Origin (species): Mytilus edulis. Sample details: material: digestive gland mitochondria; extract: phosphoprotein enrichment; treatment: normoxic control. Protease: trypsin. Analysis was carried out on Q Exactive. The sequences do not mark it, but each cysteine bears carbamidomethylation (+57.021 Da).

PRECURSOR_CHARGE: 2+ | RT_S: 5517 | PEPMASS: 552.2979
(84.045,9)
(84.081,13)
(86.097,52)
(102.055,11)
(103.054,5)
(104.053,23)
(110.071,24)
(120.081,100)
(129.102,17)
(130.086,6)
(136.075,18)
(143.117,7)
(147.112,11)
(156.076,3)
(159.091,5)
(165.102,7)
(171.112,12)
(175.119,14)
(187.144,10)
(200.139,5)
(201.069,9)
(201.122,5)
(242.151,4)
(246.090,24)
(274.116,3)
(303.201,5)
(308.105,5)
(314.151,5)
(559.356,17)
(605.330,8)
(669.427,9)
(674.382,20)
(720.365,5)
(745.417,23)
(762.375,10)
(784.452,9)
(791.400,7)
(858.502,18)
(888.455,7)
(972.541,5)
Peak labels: {"175.119": "y1 +R", "559.356": "y5", "674.382": "y6 +D", "745.417": "y7 +A", "858.502": "y8 +L", "972.541": "y9 +N", "246.090": "b2 +MN", "86.097": "immonium L/I", "104.053": "immonium M"}
Matches:
- MNLADALVTR (confidence 0.99)
Modifications: none; Molecular formula: C46H82N14O15S; Error: +0.7 ppm; Explained intensity: 36%; Cleavages seen: 6 of 9; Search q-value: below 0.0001; Protein match: PRKAR (MEDL_40463, A0A8S3T1H3); Protein positions: 252-261; Protein's organism: Mytilus edulis; Measured neutral mass: 1102.581 Da; Order taken from the database: A6-T9